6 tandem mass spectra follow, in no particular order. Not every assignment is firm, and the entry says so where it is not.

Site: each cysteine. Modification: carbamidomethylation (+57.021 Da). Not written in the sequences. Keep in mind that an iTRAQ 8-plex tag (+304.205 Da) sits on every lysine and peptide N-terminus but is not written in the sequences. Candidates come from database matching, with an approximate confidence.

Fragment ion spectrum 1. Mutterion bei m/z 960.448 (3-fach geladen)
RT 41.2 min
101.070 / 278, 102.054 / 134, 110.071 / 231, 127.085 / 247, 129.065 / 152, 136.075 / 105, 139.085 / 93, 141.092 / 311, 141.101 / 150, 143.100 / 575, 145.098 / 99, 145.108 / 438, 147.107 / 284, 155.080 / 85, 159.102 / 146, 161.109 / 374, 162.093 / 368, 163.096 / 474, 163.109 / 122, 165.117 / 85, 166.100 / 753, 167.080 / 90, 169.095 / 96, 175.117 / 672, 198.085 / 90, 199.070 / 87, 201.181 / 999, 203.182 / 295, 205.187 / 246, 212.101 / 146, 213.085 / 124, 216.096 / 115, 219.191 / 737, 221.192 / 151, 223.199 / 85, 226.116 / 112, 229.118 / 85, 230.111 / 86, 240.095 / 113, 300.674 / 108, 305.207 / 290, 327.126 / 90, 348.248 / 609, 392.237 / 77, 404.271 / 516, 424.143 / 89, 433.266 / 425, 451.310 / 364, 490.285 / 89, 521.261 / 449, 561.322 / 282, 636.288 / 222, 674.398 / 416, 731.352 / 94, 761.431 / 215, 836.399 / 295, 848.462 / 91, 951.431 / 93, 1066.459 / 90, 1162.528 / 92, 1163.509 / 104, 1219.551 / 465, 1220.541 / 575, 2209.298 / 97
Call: QGALSSS[Phospho]ESSTQIGPNDSLDSSATR
Confidence in the match: about even
Other contenders: QGALSS[Phospho]SESSTQIGPNDSLDSSATR, less likely; QGALSSSES[Phospho]STQIGPNDSLDSSATR, less likely; QGALSSSESS[Phospho]TQIGPNDSLDSSATR, less likely
Same sequence; the site is what is uncertain.
Measured neutral mass: 2878.322 Da
Fragment annotation for the leading candidate:
101.070 / 278 (Imm-Q), 102.054 / 134 (Imm-E), 110.071 / 231 (none), 127.085 / 247 (none), 129.065 / 152 (none), 136.075 / 105 (none), 139.085 / 93 (none), 141.092 / 311 (none), 141.101 / 150 (none), 143.100 / 575 (none), 145.098 / 99 (none), 145.108 / 438 (none), 147.107 / 284 (none), 155.080 / 85 (none), 159.102 / 146 (none), 161.109 / 374 (none), 162.093 / 368 (none), 163.096 / 474 (none), 163.109 / 122 (none), 165.117 / 85 (none), 166.100 / 753 (none), 167.080 / 90 (none), 169.095 / 96 (none), 175.117 / 672 (y1), 198.085 / 90 (none), 199.070 / 87 (none), 201.181 / 999 (none), 203.182 / 295 (none), 205.187 / 246 (none), 212.101 / 146 (none), 213.085 / 124 (none), 216.096 / 115 (none), 219.191 / 737 (none), 221.192 / 151 (none), 223.199 / 85 (none), 226.116 / 112 (none), 229.118 / 85 (none), 230.111 / 86 (none), 240.095 / 113 (none), 300.674 / 108 (none), 305.207 / 290 (tag ion), 327.126 / 90 (int PND), 348.248 / 609 (none), 392.237 / 77 (none), 404.271 / 516 (none), 424.143 / 89 (none), 433.266 / 425 (b1), 451.310 / 364 (none), 490.285 / 89 (b2), 521.261 / 449 (y5), 561.322 / 282 (b3), 636.288 / 222 (y6), 674.398 / 416 (b4), 731.352 / 94 (y7-H2O), 761.431 / 215 (b5), 836.399 / 295 (y8), 848.462 / 91 (b6), 951.431 / 93 (y9), 1066.459 / 90 (none), 1162.528 / 92 (y11), 1163.509 / 104 (none), 1219.551 / 465 (y12), 1220.541 / 575 (none), 2209.298 / 97 (none)

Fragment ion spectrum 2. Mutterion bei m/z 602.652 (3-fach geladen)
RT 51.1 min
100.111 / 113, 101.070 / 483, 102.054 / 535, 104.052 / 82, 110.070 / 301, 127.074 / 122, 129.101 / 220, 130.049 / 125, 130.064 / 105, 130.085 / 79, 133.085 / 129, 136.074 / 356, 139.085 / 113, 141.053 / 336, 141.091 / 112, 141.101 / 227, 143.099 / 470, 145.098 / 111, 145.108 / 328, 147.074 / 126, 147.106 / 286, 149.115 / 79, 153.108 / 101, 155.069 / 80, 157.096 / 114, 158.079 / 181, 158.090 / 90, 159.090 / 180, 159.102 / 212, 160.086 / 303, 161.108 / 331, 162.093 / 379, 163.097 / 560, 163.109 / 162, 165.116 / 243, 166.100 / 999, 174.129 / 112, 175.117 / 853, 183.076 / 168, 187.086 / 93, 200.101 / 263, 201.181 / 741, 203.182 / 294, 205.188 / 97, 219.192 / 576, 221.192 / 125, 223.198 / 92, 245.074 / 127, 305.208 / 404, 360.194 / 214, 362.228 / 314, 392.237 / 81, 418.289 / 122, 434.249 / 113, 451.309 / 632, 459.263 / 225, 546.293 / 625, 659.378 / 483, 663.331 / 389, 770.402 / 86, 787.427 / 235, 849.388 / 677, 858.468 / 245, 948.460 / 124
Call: GWDEGVAQLSVGQR
Confidence in the match: almost certain
PTMs: only the fixed ones
Share of listed intensity explained: 36%
Cleavages seen: 10 of 13
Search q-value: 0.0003
Measured neutral mass: 1804.934 Da
Fragment annotation:
100.111 / 113 (none), 101.070 / 483 (Imm-Q), 102.054 / 535 (Imm-E), 104.052 / 82 (none), 110.070 / 301 (none), 127.074 / 122 (none), 129.101 / 220 (none), 130.049 / 125 (none), 130.064 / 105 (none), 130.085 / 79 (none), 133.085 / 129 (none), 136.074 / 356 (none), 139.085 / 113 (none), 141.053 / 336 (none), 141.091 / 112 (none), 141.101 / 227 (none), 143.099 / 470 (none), 145.098 / 111 (none), 145.108 / 328 (none), 147.074 / 126 (none), 147.106 / 286 (none), 149.115 / 79 (none), 153.108 / 101 (none), 155.069 / 80 (none), 157.096 / 114 (none), 158.079 / 181 (none), 158.090 / 90 (y1-NH3), 159.090 / 180 (Imm-W), 159.102 / 212 (none), 160.086 / 303 (none), 161.108 / 331 (none), 162.093 / 379 (none), 163.097 / 560 (none), 163.109 / 162 (none), 165.116 / 243 (none), 166.100 / 999 (none), 174.129 / 112 (none), 175.117 / 853 (y1), 183.076 / 168 (none), 187.086 / 93 (none), 200.101 / 263 (none), 201.181 / 741 (none), 203.182 / 294 (none), 205.188 / 97 (none), 219.192 / 576 (none), 221.192 / 125 (none), 223.198 / 92 (none), 245.074 / 127 (none), 305.208 / 404 (tag ion), 360.194 / 214 (y3), 362.228 / 314 (b1), 392.237 / 81 (none), 418.289 / 122 (none), 434.249 / 113 (none), 451.309 / 632 (none), 459.263 / 225 (y4), 546.293 / 625 (y5), 659.378 / 483 (y6), 663.331 / 389 (b3), 770.402 / 86 (y7-NH3), 787.427 / 235 (y7), 849.388 / 677 (b5), 858.468 / 245 (y8), 948.460 / 124 (b6)

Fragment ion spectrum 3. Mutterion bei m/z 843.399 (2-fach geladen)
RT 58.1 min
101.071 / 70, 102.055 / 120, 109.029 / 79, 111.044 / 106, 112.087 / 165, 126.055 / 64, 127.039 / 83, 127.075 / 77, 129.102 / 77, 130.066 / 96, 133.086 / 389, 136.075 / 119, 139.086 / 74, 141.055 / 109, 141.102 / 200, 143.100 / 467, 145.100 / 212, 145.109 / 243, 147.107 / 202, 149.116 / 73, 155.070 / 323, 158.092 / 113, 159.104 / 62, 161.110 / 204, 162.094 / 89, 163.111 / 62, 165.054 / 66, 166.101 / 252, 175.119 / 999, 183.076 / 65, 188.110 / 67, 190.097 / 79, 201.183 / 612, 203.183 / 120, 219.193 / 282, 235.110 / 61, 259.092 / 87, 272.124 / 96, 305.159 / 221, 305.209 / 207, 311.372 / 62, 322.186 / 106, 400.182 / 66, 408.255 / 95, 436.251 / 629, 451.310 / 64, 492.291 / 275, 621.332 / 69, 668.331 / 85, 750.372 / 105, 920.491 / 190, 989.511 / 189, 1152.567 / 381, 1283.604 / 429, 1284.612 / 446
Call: MYS[Phospho]GLEEAVFR
Confidence in the match: almost certain
PTMs: phosphorylation on S3
Share of listed intensity explained: 36%
Cleavages seen: 6 of 10
Measured neutral mass: 1684.783 Da
Fragment annotation:
101.071 / 70 (none), 102.055 / 120 (Imm-E), 109.029 / 79 (none), 111.044 / 106 (none), 112.087 / 165 (Imm-R-NH3), 126.055 / 64 (none), 127.039 / 83 (none), 127.075 / 77 (none), 129.102 / 77 (none), 130.066 / 96 (none), 133.086 / 389 (none), 136.075 / 119 (Imm-Y), 139.086 / 74 (none), 141.055 / 109 (none), 141.102 / 200 (none), 143.100 / 467 (none), 145.100 / 212 (none), 145.109 / 243 (none), 147.107 / 202 (none), 149.116 / 73 (none), 155.070 / 323 (none), 158.092 / 113 (y1-NH3), 159.104 / 62 (none), 161.110 / 204 (none), 162.094 / 89 (none), 163.111 / 62 (none), 165.054 / 66 (none), 166.101 / 252 (none), 175.119 / 999 (y1), 183.076 / 65 (none), 188.110 / 67 (none), 190.097 / 79 (none), 201.183 / 612 (none), 203.183 / 120 (none), 219.193 / 282 (none), 235.110 / 61 (none), 259.092 / 87 (none), 272.124 / 96 (none), 305.159 / 221 (y2-NH3), 305.209 / 207 (tag ion), 311.372 / 62 (none), 322.186 / 106 (y2), 400.182 / 66 (none), 408.255 / 95 (a1), 436.251 / 629 (b1), 451.310 / 64 (none), 492.291 / 275 (y4), 621.332 / 69 (y5), 668.331 / 85 (b3-H3PO4), 750.372 / 105 (y6), 920.491 / 190 (none), 989.511 / 189 (none), 1152.567 / 381 (y10-H3PO4), 1283.604 / 429 (none), 1284.612 / 446 (none)

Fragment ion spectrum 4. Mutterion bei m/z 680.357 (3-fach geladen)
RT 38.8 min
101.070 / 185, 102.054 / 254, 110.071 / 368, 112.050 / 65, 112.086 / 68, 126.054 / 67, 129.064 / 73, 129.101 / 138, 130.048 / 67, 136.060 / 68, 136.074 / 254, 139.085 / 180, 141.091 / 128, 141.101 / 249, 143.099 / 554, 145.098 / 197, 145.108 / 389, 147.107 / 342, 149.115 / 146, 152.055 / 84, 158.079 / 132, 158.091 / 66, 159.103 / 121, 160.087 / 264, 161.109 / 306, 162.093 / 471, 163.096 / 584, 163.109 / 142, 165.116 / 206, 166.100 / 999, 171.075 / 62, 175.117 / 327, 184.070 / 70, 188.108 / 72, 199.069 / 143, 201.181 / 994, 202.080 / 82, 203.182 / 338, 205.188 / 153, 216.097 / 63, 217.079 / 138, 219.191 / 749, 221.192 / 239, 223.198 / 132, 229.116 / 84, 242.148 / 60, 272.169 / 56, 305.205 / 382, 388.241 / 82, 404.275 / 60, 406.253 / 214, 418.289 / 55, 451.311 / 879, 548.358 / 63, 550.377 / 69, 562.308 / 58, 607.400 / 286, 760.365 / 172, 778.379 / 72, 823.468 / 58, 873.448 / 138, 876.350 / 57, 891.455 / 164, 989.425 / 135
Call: TSS[Phospho]TDLINSEGVK
Confidence in the match: about even
Other contenders: TS[Phospho]STDLINSEGVK, less likely; TSST[Phospho]DLINSEGVK, less likely
Same sequence; the site is what is uncertain.
Measured neutral mass: 2038.049 Da
Fragment annotation for the leading candidate:
101.070 / 185 (none), 102.054 / 254 (Imm-E), 110.071 / 368 (none), 112.050 / 65 (none), 112.086 / 68 (none), 126.054 / 67 (none), 129.064 / 73 (none), 129.101 / 138 (none), 130.048 / 67 (none), 136.060 / 68 (none), 136.074 / 254 (none), 139.085 / 180 (none), 141.091 / 128 (none), 141.101 / 249 (none), 143.099 / 554 (none), 145.098 / 197 (none), 145.108 / 389 (none), 147.107 / 342 (none), 149.115 / 146 (none), 152.055 / 84 (none), 158.079 / 132 (none), 158.091 / 66 (none), 159.103 / 121 (none), 160.087 / 264 (none), 161.109 / 306 (none), 162.093 / 471 (none), 163.096 / 584 (none), 163.109 / 142 (none), 165.116 / 206 (none), 166.100 / 999 (none), 171.075 / 62 (none), 175.117 / 327 (none), 184.070 / 70 (none), 188.108 / 72 (none), 199.069 / 143 (none), 201.181 / 994 (none), 202.080 / 82 (none), 203.182 / 338 (none), 205.188 / 153 (none), 216.097 / 63 (none), 217.079 / 138 (none), 219.191 / 749 (none), 221.192 / 239 (none), 223.198 / 132 (none), 229.116 / 84 (none), 242.148 / 60 (none), 272.169 / 56 (none), 305.205 / 382 (tag ion), 388.241 / 82 (none), 404.275 / 60 (none), 406.253 / 214 (b1), 418.289 / 55 (none), 451.311 / 879 (y1), 548.358 / 63 (none), 550.377 / 69 (y2), 562.308 / 58 (b3-H3PO4), 607.400 / 286 (y3), 760.365 / 172 (none), 778.379 / 72 (b5-H3PO4), 823.468 / 58 (y5), 873.448 / 138 (none), 876.350 / 57 (b5), 891.455 / 164 (b6-H3PO4), 989.425 / 135 (b6)

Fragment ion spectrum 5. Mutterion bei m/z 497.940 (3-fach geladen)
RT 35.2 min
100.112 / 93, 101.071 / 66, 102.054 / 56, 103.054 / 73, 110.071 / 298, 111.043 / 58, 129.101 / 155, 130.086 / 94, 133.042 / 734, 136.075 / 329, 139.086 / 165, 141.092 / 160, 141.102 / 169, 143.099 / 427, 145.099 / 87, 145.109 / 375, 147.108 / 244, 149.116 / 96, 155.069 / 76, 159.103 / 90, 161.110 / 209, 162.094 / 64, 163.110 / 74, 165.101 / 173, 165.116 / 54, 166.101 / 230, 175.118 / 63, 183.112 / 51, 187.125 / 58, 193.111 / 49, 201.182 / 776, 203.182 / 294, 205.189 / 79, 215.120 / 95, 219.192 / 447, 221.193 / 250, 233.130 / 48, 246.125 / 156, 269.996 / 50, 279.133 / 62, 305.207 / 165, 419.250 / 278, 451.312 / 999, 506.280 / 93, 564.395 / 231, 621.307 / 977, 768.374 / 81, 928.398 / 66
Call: NSDFCIK
Confidence in the match: almost certain
PTMs: only the fixed ones
Share of listed intensity explained: 36%
Cleavages seen: 6 of 6
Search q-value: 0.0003
Measured neutral mass: 1490.798 Da
Fragment annotation:
100.112 / 93 (none), 101.071 / 66 (none), 102.054 / 56 (none), 103.054 / 73 (none), 110.071 / 298 (none), 111.043 / 58 (none), 129.101 / 155 (none), 130.086 / 94 (none), 133.042 / 734 (Imm-C(cam)), 136.075 / 329 (none), 139.086 / 165 (none), 141.092 / 160 (none), 141.102 / 169 (none), 143.099 / 427 (none), 145.099 / 87 (none), 145.109 / 375 (none), 147.108 / 244 (none), 149.116 / 96 (none), 155.069 / 76 (none), 159.103 / 90 (none), 161.110 / 209 (none), 162.094 / 64 (none), 163.110 / 74 (none), 165.101 / 173 (none), 165.116 / 54 (none), 166.101 / 230 (none), 175.118 / 63 (none), 183.112 / 51 (none), 187.125 / 58 (none), 193.111 / 49 (none), 201.182 / 776 (none), 203.182 / 294 (none), 205.189 / 79 (none), 215.120 / 95 (none), 219.192 / 447 (none), 221.193 / 250 (none), 233.130 / 48 (none), 246.125 / 156 (none), 269.996 / 50 (none), 279.133 / 62 (none), 305.207 / 165 (tag ion), 419.250 / 278 (b1), 451.312 / 999 (y1), 506.280 / 93 (b2), 564.395 / 231 (y2), 621.307 / 977 (b3), 768.374 / 81 (b4), 928.398 / 66 (b5)

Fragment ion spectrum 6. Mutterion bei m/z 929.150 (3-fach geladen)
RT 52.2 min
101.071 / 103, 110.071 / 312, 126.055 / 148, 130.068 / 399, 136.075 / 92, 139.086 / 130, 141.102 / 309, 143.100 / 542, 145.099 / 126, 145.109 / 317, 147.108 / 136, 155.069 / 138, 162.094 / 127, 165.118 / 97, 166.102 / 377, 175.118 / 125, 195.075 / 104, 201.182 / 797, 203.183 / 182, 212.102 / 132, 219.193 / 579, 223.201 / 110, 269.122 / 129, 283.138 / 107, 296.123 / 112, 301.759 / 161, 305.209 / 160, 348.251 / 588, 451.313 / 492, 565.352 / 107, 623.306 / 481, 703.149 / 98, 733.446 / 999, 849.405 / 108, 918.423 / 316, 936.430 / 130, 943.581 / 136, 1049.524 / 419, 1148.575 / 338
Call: GCTPESLVVGGATAAS[Phospho]PLPANK
Confidence in the match: more likely than not
Other contenders: GCTPESLVVGGAT[Phospho]AASPLPANK, less likely
Same sequence; the site is what is uncertain.
Measured neutral mass: 2784.428 Da
Fragment annotation for the leading candidate:
101.071 / 103 (none), 110.071 / 312 (none), 126.055 / 148 (none), 130.068 / 399 (none), 136.075 / 92 (none), 139.086 / 130 (none), 141.102 / 309 (none), 143.100 / 542 (none), 145.099 / 126 (none), 145.109 / 317 (none), 147.108 / 136 (none), 155.069 / 138 (none), 162.094 / 127 (none), 165.118 / 97 (none), 166.102 / 377 (none), 175.118 / 125 (none), 195.075 / 104 (none), 201.182 / 797 (none), 203.183 / 182 (none), 212.102 / 132 (none), 219.193 / 579 (none), 223.201 / 110 (none), 269.122 / 129 (none), 283.138 / 107 (int PAN), 296.123 / 112 (none), 301.759 / 161 (none), 305.209 / 160 (tag ion), 348.251 / 588 (none), 451.313 / 492 (y1), 565.352 / 107 (y2), 623.306 / 481 (b3), 703.149 / 98 (none), 733.446 / 999 (y4), 849.405 / 108 (b5), 918.423 / 316 (b6-H2O), 936.430 / 130 (b6), 943.581 / 136 (y6), 1049.524 / 419 (b7), 1148.575 / 338 (b8)

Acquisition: The sample was prepared from Drosophila melanogaster. Male reproductive systems (testis, accessory gland, ejaculatory duct and bulb) dissected; proteins extracted, digested, iTRAQ-labelled, phosphopeptides enriched with TiO2; LC-MS/MS on Q Exactive HF. Enzyme: trypsin. Spectra from Q Exactive HF, fragmentation method HCD.